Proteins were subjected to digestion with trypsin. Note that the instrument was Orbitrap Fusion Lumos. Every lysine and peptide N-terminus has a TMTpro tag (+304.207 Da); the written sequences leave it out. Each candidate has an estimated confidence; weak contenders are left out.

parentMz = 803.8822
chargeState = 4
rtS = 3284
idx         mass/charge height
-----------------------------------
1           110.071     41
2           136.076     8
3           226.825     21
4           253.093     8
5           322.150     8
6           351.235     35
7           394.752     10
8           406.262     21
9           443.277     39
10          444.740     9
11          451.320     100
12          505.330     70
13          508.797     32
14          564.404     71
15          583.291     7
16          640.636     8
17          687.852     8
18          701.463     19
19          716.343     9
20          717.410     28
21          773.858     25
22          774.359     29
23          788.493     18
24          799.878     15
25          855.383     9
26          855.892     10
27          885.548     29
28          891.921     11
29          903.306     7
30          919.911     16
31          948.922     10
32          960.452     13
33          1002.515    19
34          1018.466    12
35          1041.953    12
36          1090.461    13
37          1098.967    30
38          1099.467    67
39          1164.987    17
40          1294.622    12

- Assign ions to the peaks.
  y1 (451.320); y2 (564.404); b2 (505.330); b17^2+ isotope (1099.467); imm. H (110.071); y5^2+ (443.277); y3^2+ (351.235); y6^2+ (508.797); b17^2+ (1098.967); y5 (885.548); b11^2+ isotope (774.359); b4 (717.410); b11^2+ (773.858); b1 (406.262); b7 (1002.515); y3 (701.463); y4 (788.493); b13^2+ (919.911); b17-NH3^2+ (1090.461); b9 (1294.622); b12^2+ isotope (855.892); y4^2+ (394.752); b10^2+ (716.343); b12^2+ (855.383); y10^2+ (687.852); int. PSH (322.150); imm. Y (136.076); int. HD (253.093)

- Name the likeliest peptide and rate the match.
  1) TVPDNGNYEHDYEGADDMPSHIK, probability 99%

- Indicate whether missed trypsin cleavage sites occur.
  Zero.

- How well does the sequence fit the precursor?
  The expected m/z is 803.8826, making the error -0.5 ppm.

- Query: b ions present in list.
  b1, b2, b4, b7, b9, b10, b11, b12, b13 and b17.

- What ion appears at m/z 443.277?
  m/z 443.277 = y5^2+; the last 5 residues (PSHIK), charge 2+.